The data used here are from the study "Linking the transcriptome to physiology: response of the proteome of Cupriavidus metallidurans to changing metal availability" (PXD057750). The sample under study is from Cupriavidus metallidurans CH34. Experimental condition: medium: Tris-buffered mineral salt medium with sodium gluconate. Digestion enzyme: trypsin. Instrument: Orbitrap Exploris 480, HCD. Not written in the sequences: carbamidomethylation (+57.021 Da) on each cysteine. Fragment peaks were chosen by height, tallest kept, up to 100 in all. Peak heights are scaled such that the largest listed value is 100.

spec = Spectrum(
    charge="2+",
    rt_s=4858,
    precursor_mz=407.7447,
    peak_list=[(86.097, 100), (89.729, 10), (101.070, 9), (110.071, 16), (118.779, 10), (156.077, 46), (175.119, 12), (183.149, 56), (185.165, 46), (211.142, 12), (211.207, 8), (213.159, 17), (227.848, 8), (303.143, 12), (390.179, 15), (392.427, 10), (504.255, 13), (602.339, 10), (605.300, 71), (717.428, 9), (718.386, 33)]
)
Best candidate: LVVISFH [probable, 95%]
Calculated monoisotopic mass: 813.4749 Da
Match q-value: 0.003
Cleavage: one end was not made by the enzyme
Order taken from the database: L1-V2, V3-I4
Peak labels:
mz,ion
156.077,y1
303.143,y2
390.179,y3
602.339,y5
213.159,b2
185.165,a2
86.097,imm L/I
110.071,imm H